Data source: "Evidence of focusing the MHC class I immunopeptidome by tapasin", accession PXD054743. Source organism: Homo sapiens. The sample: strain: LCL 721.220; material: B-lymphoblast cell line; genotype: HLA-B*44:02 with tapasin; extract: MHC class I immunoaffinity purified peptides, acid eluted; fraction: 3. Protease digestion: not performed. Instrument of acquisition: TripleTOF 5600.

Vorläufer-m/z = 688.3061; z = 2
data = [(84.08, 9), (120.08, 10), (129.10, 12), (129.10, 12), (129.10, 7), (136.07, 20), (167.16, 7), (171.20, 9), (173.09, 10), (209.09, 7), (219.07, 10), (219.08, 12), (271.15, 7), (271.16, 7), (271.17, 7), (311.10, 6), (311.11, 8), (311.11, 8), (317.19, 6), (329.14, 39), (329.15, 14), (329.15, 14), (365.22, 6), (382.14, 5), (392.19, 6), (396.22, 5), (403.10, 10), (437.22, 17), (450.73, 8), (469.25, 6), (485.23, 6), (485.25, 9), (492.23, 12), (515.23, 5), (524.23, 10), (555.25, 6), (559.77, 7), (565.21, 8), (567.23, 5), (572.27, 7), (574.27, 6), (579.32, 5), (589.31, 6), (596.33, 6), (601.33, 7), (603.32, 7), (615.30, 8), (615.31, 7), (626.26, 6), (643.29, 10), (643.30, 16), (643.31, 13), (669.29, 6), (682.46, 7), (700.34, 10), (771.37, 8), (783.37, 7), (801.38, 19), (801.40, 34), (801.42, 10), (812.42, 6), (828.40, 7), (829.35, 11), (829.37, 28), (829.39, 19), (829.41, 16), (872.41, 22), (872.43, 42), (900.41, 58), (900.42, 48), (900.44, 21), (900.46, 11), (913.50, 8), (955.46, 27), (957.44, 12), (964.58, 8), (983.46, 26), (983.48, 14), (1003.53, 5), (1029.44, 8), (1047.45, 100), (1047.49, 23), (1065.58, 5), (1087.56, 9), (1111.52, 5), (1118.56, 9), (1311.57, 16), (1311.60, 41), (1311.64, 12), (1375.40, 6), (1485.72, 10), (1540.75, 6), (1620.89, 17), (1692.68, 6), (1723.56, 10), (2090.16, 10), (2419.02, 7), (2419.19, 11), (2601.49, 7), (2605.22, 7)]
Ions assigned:
* 120.08 = immonium F
* 136.07 = immonium Y
* 173.09 = a2
* 329.14 = b3
* 329.15 = y2
* 485.25 = b4
* 515.23 = b9-H2O++
* 524.23 = b9++
* 555.25 = b5-NH3
* 572.27 = b5
* 615.31 = a6
* 643.31 = b6
* 801.40 = a7
* 829.39 = b7
* 872.43 = a8
* 900.44 = b8
* 1029.44 = b9-H2O
* 1047.45 = b9
* 1111.52 = y9-CH4SO
Possible peptides: {"AEQRSAWAM[Oxidation]YF": "99%"}
Elemental formula: C62H86N16O18S
Calculated mass: 1374.6027 Da
Precursor error: -3.6 ppm
Share of listed intensity explained: 29%
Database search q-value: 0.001
Protein match: Large subunit GTPase 1 homolog (LSG1, Q9H089)
Organism: Homo sapiens
Observed mass: 1374.598 Da
Residues the ladder does not order: A1-Q3, Y10-F11